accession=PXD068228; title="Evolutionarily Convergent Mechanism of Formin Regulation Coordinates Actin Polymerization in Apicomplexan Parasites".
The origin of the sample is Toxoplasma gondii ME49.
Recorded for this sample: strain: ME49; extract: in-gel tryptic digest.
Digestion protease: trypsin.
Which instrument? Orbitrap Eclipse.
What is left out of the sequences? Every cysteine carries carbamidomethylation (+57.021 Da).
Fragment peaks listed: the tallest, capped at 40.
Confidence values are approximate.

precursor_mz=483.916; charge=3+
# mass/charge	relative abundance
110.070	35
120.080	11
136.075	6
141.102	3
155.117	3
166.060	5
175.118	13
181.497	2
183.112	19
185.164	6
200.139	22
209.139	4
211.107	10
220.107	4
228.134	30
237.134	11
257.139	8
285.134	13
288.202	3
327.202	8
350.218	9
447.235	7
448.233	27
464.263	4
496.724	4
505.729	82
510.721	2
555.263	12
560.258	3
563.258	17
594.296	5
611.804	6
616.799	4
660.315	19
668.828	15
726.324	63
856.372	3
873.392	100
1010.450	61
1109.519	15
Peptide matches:
1) LNLVHFYDCLR [firm, 99%]
Molecular formula: C66H100N18O17S | Calculated monoisotopic mass: 1448.7235 Da | Backbone bonds with an ion: 10 of 10 | Protein match: asparagine synthase (glutamine-hydrolyzing) (TGME49_253430, A0A125YQ68) | Organism: Toxoplasma gondii | Neutral mass: 1448.726 Da | Residues the ladder does not order: none
Identified fragments:
175.118: y1
288.202: y2
448.233: y3
563.258: y4
726.324: y5
873.392: y6
1010.450: y7
505.729: y7²⁺
1109.519: y8
555.263: y8²⁺
611.804: y9²⁺
668.828: y10²⁺
228.134: b2
856.372: y6-NH3
496.724: y7-H2O²⁺
660.315: y10-NH3²⁺
211.107: b2-NH3
200.139: a2
209.139: int(VH-CO)
237.134: int(VH)
257.139: int(HF-CO)
285.134: int(HF)
327.202: int(NLV)
350.218: int(LVH)
464.263: int(NLVH)
110.070: H immonium
120.080: F immonium
136.075: Y immonium